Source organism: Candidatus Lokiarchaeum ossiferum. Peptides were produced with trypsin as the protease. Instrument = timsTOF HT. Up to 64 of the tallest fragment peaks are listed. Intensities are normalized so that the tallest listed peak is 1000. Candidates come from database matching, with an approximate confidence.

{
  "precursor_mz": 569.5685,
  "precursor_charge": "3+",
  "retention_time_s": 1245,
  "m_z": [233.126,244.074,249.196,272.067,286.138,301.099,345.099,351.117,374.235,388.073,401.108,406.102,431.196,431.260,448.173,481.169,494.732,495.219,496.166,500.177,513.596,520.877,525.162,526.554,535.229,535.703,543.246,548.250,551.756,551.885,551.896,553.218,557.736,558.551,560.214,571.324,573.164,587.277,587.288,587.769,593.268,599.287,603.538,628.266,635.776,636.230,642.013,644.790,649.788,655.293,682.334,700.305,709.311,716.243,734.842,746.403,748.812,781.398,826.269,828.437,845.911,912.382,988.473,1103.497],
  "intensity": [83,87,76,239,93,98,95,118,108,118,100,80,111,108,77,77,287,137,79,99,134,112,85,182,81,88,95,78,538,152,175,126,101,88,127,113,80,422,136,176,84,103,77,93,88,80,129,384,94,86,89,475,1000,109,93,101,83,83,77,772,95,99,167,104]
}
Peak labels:
272.067: b2-H2O+
374.235: y3+
401.108: b3-H2O+
431.260: y4+
494.732: y8++
526.554: y13+++
543.246: y9-NH3++
551.756: y9++
587.277: y10++
644.790: y11++
682.334: internal PYHGNI
700.305: y12-H2O++
709.311: y12++
828.437: y7+
988.473: y8+
Likeliest peptide: EC[+57.0215]EDANC[+57.0215]PYHGNIK
ID confidence: almost certain, 99%
PTMs: carbamidomethylation on C2 and carbamidomethylation on C7 | Precursor error: +0.7 ppm | Share of listed intensity explained: 50% | Cleavages seen: 9 of 13 | Protein match: Small ribosomal subunit protein uS17 (rps17, A0ABY6HUU1) | Position in protein: 19-32 | Organism: Candidatus Lokiarchaeum | Precursor neutral mass: 1705.684 Da | Residues whose order the peaks leave open: P8-H10, N12-K14